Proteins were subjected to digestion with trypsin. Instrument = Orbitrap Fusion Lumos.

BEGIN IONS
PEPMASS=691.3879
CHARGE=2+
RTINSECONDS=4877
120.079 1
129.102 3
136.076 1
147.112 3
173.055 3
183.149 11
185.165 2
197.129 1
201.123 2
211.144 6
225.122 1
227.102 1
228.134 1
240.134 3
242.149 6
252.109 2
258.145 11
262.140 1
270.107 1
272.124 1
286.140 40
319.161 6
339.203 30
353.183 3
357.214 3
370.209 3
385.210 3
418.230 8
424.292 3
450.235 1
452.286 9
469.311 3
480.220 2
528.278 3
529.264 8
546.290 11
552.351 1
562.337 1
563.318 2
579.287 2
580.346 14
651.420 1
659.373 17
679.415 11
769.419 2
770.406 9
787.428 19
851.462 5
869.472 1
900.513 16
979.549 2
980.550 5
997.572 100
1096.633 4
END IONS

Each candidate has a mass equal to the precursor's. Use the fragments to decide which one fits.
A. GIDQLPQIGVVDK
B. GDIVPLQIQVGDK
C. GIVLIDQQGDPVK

B fits best. In terms of matched b and y ions, the counts are 4 for A, 13 for B and 1 for C.

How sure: almost certain
Interpreted peaks: {"129.102": "y1-H2O", "147.112": "y1", "173.055": "b2", "183.149": "internal PL-CO", "197.129": "internal VP", "211.144": "internal PL", "228.134": "internal QV", "242.149": "internal LQ", "258.145": "a3", "262.140": "y2", "272.124": "internal VGD", "286.140": "b3", "319.161": "y3", "339.203": "internal PLQ", "357.214": "a4", "370.209": "internal QIQ", "385.210": "b4", "418.230": "y4", "452.286": "internal PLQI", "528.278": "y5-H2O", "529.264": "y5-NH3", "546.290": "y5", "580.346": "internal PLQIQ", "659.373": "y6", "679.415": "internal PLQIQV", "769.419": "y7-H2O", "770.406": "y7-NH3", "787.428": "y7", "900.513": "y8", "979.549": "y9-H2O", "980.550": "y9-NH3", "997.572": "y9", "1096.633": "y10"}